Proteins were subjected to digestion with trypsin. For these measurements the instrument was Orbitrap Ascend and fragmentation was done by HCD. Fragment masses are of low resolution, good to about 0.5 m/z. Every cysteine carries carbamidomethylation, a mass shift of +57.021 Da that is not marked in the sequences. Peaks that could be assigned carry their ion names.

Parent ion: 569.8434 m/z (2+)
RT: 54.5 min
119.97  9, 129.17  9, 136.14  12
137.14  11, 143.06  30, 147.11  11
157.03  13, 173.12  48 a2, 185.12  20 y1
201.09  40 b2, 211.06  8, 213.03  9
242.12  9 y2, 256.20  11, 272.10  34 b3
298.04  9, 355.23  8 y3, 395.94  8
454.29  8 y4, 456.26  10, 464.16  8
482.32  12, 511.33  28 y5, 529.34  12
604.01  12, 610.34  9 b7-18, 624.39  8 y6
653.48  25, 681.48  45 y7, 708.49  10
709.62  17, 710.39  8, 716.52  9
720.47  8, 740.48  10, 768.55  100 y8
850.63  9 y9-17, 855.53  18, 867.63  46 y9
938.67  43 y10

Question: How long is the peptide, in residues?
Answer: Peptide length = 12 residues.

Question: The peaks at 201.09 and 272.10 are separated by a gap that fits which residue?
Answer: Peak-to-peak difference 71.01; matches alanine (A), residue mass 71.04.

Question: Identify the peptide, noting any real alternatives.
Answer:
1) SLAVSGLGVIGR(+10.01): 99%

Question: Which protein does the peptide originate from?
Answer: DNA topoisomerase 2-beta (TOP2B, Q02880), residues 488 to 499.

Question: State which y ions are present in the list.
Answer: y1, y2, y3, y4, y5, y6, y7, y8, y9 and y10.